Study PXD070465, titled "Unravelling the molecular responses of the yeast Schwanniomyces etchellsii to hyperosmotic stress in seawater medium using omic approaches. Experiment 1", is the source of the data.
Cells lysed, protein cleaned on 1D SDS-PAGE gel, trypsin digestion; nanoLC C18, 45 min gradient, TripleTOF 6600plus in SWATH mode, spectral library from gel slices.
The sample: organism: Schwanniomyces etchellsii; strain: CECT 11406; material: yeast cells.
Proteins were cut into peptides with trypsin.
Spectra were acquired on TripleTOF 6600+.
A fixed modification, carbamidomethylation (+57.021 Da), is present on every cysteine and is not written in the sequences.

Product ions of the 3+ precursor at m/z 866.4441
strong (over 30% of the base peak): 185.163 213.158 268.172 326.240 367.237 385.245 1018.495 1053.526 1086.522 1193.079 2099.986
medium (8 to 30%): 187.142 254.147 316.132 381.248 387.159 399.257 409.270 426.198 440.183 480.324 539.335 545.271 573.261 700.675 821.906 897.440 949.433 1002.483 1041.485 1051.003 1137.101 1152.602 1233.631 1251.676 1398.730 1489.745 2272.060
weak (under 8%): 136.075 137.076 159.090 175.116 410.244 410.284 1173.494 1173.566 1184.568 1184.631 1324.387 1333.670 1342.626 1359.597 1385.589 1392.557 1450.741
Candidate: VIITAPSSDAPM[Oxidation]FVVGVNEDKYTK
Confidence in the match: 90%
Could also be: none
Formula: C116H185N27O38S | Explained intensity: 50% | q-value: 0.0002 | Residues the ladder does not order: V1-I2, T4-A5, P6-A10, P11-M12, G16-V17, N18-K24
Marked peaks: Y immonium 136.08; a2 185.16; b2 213.16; int APM[Oxidation] 316.13; b3 326.24; int IITA 399.26; b5-18 480.32; y14(2+) 821.91; y7 897.44; y19-18(2+) 1041.49; y9 1053.53; y10 1152.60; y22-17(2+) 1184.57; y22(2+) 1193.08; y11-18 1233.63; y11 1251.68; y12 1398.73; y19 2099.99; y21 2272.06